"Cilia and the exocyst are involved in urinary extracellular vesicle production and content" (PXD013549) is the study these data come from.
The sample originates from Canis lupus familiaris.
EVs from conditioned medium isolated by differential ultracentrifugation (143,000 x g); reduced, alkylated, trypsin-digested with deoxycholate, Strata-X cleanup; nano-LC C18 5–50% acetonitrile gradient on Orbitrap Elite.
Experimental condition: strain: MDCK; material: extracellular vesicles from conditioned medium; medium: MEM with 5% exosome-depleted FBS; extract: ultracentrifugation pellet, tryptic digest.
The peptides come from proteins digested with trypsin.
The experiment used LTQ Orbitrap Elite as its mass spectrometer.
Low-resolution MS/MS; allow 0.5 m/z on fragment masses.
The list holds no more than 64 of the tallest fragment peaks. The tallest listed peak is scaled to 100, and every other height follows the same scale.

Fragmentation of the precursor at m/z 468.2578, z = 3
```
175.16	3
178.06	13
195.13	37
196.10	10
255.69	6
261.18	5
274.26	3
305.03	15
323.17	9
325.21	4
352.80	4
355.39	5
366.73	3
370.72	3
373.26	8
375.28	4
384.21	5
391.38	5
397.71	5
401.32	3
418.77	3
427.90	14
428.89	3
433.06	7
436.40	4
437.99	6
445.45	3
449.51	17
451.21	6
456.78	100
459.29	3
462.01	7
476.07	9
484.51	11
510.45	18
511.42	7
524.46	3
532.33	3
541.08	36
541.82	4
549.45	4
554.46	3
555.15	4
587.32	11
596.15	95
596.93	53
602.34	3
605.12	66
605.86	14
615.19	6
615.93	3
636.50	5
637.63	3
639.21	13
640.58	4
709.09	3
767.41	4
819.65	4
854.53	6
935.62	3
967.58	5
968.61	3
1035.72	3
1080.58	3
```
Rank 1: GHQLLSQEHVVR (secure)
Elemental formula: C60H99N21O18; Monoisotopic mass: 1401.7477 Da; Precursor mass error: +2.8 ppm; Intensity explained: 41%; Observed mass: 1401.752 Da; Stretches of unproven order: none
Peak identities:
```
175.16	3 y1+
178.06	13 n/a
195.13	37 b2+
196.10	10 n/a
255.69	6 y4++
261.18	5 n/a
274.26	3 y2+
305.03	15 n/a
323.17	9 b3+
325.21	4 n/a
352.80	4 n/a
355.39	5 n/a
366.73	3 n/a
370.72	3 n/a
373.26	8 y3+
375.28	4 n/a
384.21	5 y6++
391.38	5 n/a
397.71	5 n/a
401.32	3 n/a
418.77	3 n/a
427.90	14 y7++
428.89	3 n/a
433.06	7 n/a
436.40	4 b4+
437.99	6 n/a
445.45	3 n/a
449.51	17 y11+++
451.21	6 n/a
456.78	100 n/a
459.29	3 n/a
462.01	7 n/a
476.07	9 n/a
484.51	11 y8++
510.45	18 y4+
511.42	7 y4+ 13C
524.46	3 n/a
532.33	3 n/a
541.08	36 y9++
541.82	4 n/a
549.45	4 b5+
554.46	3 n/a
555.15	4 n/a
587.32	11 n/a
596.15	95 n/a
596.93	53 n/a
602.34	3 n/a
605.12	66 y10++
605.86	14 b11-H2O++
615.19	6 n/a
615.93	3 n/a
636.50	5 b6+
637.63	3 b6+ 13C
639.21	13 y5+
640.58	4 n/a
709.09	3 n/a
767.41	4 y6+
819.65	4 n/a
854.53	6 y7+
935.62	3 n/a
967.58	5 y8+
968.61	3 y8+ 13C
1035.72	3 n/a
1080.58	3 y9+
```